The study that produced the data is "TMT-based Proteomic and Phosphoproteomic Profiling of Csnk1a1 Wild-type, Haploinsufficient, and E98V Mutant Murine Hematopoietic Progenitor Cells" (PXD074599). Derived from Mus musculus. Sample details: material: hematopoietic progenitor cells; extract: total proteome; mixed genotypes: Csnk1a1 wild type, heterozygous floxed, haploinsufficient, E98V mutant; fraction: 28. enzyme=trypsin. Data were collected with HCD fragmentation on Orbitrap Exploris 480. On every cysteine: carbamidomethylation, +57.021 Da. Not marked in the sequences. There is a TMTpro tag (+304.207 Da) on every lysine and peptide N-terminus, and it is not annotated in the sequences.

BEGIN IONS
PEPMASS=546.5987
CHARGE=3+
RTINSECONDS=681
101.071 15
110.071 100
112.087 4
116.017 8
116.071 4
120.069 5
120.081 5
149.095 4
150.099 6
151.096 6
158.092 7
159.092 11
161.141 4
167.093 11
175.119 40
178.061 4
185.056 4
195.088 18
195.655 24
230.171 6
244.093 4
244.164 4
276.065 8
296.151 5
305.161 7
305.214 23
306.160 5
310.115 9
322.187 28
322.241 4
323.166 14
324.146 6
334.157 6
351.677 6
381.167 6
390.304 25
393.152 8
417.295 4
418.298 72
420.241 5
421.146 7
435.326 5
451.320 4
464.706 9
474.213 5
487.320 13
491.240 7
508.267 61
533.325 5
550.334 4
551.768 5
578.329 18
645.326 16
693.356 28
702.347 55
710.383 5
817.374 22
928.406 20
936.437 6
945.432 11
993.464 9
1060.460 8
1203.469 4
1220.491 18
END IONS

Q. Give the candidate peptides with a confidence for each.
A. ICDQDGHWFR 99%

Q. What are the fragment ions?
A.
m/z 110.071: imm H
m/z 418.298: b1
m/z 508.267: y3
m/z 702.347: y5
m/z 175.119: y1
m/z 322.187: y2
m/z 693.356: b3
m/z 390.304: a1
m/z 305.214: tag ion
m/z 817.374: y6
m/z 928.406: y7-17
m/z 1220.491: y9
m/z 578.329: b2
m/z 195.088: GH internal
m/z 645.326: y4
m/z 101.071: imm Q
m/z 323.166: y4^2+
m/z 167.093: GH-28 internal
m/z 159.092: imm W
m/z 945.432: y7
m/z 310.115: DGH internal
m/z 464.706: y7-17^2+
m/z 993.464: b6
m/z 1060.460: y8
m/z 276.065: CD internal
m/z 305.161: y2-17
m/z 491.240: y3-17
m/z 158.092: y1-17
m/z 936.437: b5
m/z 334.157: WF internal
m/z 324.146: HW internal
m/z 381.167: GHW internal
m/z 351.677: y5^2+
m/z 306.160: WF-28 internal
m/z 120.081: imm F
m/z 296.151: HW-28 internal
m/z 1203.469: y9-17
m/z 244.093: DQ internal
m/z 112.087: imm R-17
m/z 550.334: a2